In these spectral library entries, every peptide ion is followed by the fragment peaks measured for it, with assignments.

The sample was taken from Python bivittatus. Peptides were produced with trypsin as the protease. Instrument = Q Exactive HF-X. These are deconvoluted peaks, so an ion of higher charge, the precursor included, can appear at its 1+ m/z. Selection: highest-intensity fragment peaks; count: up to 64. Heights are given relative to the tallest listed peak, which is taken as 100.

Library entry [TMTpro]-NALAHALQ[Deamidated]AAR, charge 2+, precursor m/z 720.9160
* 1284.7019	100
* 1440.8230	99 prec
* 1280.6881	55
* 1267.6779	13
* 811.4744	10 b5
* 882.5113	10 b6
* 1124.6388	9 b8
* 1423.7970	9
* 674.4155	8 b4
* 317.1932	8 y3
* 175.1190	8 y1
* 1311.6938	7
* 838.4532	7 y8
* 1262.6609	7
* 419.2574	6 b1
* 1022.5743	6 y10
* 603.3784	6 b3
* 1195.6753	5 b9
* 767.4160	5 y7
* 490.2944	5 b2
* 110.0716	5 imm H
* 230.1702	4
* 1211.6621	4
* 995.5952	4 b7
* 951.5366	4 y9
* 630.3571	4 y6
* 1208.6494	3
* 1136.6178	3
* 1308.6848	3
* 1110.5908	2
* 1225.6740	2
* 305.2146	2 intact tag
* 209.4289	2
* 1038.5490	2
* 1106.5767	2
* 750.3899	2 y7-NH3
* 233.1801	2
* 1119.5917	2
* 446.2360	2 y4
* 559.3196	1 y5
* 462.2996	1 a2
* 1193.6362	1
* 1380.7935	1
* 899.4089	1
* 158.0924	1 y1-NH3
* 706.3865	1
* 246.1559	1 y2
* 209.1035	1
* 1127.6014	1
* 633.8607	1 b10(2+)
* 522.2678	1
Estimated probability: 99%

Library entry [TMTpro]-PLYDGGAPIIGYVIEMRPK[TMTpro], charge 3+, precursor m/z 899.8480
* 2697.5269	100 prec
* 2542.4082	69
* 995.5473	46
* 1720.0138	44 y12
* 777.4420	44
* 978.5211	43 b7
* 924.5099	34
* 1396.7936	29 y9
* 451.3196	26 y1
* 120.0809	25
* 598.3883	21
* 678.3749	19
* 855.4889	18
* 793.4415	18 b4
* 548.3727	18 y2
* 1509.8767	18 y10
* 1905.0961	17 y15
* 907.4839	16 b6
* 1126.5881	15
* 727.4305	15
* 230.1700	14
* 515.3511	14 b2
* 835.5141	14 y4
* 305.2141	13 intact tag
* 1077.6409	9 y6
* 1176.7085	9 y7
* 968.5733	9
* 183.1491	9 int(PI-CO)
* 1188.6573	9 b9
* 838.4630	8
* 1749.9771	8
* 2537.3933	8
* 1339.7719	7 y8
* 678.4152	7 b3
* 136.0756	7 imm Y
* 964.5571	6 y5
* 323.2249	6
* 211.1440	6 int(PI)
* 216.0977	5
* 1388.6827	5
* 487.3561	5 a2
* 950.5247	5 a7
* 850.4643	5 b5
* 2020.1219	5 y16
* 1563.8920	5
* 2524.3862	4
* 2385.2830	4
* 388.2873	4
* 1701.0446	4
* 2469.3706	4
* 244.0927	4
* 1273.6488	4
* 1183.6608	4
* 650.4191	3 a3
* 376.2510	3
* 749.4474	3
* 391.1606	3
* 233.1801	3
* 2150.1599	3 b17
* 110.0716	3
* 837.4772	3
* 896.5165	3
* 2183.1880	3 y17
* 1622.9578	3 y11
Estimated probability: 99%